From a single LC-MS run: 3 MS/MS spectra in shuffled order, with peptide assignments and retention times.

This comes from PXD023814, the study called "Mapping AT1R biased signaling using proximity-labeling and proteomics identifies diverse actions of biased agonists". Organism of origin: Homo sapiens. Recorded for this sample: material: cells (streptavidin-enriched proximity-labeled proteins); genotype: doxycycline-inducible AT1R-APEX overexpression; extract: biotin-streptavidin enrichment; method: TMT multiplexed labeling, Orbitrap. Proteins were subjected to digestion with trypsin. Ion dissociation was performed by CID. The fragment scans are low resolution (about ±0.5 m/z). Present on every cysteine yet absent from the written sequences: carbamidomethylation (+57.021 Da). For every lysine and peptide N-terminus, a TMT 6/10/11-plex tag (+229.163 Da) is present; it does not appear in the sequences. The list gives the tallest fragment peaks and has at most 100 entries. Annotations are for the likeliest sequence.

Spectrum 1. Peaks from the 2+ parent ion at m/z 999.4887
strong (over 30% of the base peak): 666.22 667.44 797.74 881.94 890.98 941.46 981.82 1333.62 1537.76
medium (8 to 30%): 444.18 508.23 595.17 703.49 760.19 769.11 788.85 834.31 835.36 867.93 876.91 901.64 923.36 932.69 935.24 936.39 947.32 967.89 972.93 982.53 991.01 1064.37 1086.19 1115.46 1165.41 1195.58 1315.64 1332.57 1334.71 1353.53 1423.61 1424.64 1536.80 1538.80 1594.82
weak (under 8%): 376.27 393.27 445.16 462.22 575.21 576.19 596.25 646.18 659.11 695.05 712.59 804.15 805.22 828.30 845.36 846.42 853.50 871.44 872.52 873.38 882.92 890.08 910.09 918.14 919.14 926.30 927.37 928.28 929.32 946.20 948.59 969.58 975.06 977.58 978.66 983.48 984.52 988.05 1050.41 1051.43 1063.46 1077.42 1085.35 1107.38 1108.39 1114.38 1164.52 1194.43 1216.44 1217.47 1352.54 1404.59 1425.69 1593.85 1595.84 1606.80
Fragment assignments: 393.27 = b1, 444.18 = y4-18, 462.22 = y4, 508.23 = b2, 575.21 = y5, 595.17 = b3, 596.25 = b3 iso1, 646.18 = y6, 666.22 = b4, 834.31 = b6, 935.24 = b7, 1050.41 = b8, 1063.46 = y11, 1107.38 = b9, 1164.52 = y12, 1194.43 = b10, 1332.57 = y14, 1352.54 = b12, 1423.61 = b13
Match: YDSAPATDGSGTALGWTV, confident
Eluted at 30.9 min

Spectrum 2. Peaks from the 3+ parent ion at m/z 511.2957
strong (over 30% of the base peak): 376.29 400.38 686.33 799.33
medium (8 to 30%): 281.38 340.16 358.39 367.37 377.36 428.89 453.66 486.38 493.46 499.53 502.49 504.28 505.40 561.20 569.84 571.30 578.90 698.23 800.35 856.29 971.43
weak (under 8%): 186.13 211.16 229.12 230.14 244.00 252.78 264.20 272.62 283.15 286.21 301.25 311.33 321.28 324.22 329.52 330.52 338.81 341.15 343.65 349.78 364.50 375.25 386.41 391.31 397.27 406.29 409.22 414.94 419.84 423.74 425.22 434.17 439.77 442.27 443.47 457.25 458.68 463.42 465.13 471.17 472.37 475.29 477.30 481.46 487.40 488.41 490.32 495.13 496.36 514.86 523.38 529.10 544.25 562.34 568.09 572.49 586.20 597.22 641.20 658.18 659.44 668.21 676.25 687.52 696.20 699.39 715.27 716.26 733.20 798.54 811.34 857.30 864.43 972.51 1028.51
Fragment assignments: 281.38 = y3^2, 301.25 = a1, 367.37 = y5^2, 376.29 = y1, 377.36 = y1 iso1, 400.38 = b5^2, 423.74 = y6^2, 428.89 = b6^2, 442.27 = b2, 443.47 = b2 iso1, 486.38 = b7^2, 504.28 = y2, 505.40 = p-18^3, 561.20 = y3, 562.34 = y3 iso1, 569.84 = b9-18^2, 571.30 = b3, 572.49 = b3 iso1, 578.90 = b9^2, 676.25 = y4, 686.33 = b4, 687.52 = b4 iso1, 733.20 = y5, 799.33 = b5, 800.35 = b5 iso1, 856.29 = b6, 857.30 = b6 iso1, 971.43 = b7, 972.51 = b7 iso1, 1028.51 = b8
Match: VLEDLGDGQK, confident
Eluted at 17.0 min

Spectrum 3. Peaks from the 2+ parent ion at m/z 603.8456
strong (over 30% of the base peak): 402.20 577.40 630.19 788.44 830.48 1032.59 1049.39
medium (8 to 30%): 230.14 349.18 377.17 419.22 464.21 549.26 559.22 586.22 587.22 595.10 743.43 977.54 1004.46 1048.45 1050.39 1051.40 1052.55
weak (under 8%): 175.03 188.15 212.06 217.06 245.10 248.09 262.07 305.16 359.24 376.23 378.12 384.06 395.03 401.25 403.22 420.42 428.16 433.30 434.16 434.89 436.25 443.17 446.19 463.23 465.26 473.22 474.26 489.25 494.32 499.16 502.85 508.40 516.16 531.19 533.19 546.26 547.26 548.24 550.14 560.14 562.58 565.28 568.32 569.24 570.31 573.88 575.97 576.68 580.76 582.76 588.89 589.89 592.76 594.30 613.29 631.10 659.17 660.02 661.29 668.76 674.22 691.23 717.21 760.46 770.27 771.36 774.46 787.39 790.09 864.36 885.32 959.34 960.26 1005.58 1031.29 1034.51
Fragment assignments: 175.03 = y1, 305.16 = y2-17, 349.18 = a1, 377.17 = b1, 378.12 = b1 iso1, 401.25 = y3-18, 402.20 = y3-17, 403.22 = y3-17 iso1, 419.22 = y3, 436.25 = a2, 446.19 = b2-18, 464.21 = b2, 465.26 = b2 iso1, 533.19 = y4, 549.26 = a3, 559.22 = b3-18, 560.14 = b3-18 iso1, 577.40 = b3, 595.10 = p-18^2, 613.29 = y5-17, 630.19 = y5, 631.10 = y5 iso1, 743.43 = y6, 760.46 = a5, 788.44 = b5, 830.48 = y7, 1032.59 = b7
Match: FSLPNPFR, confident
Eluted at 39.5 min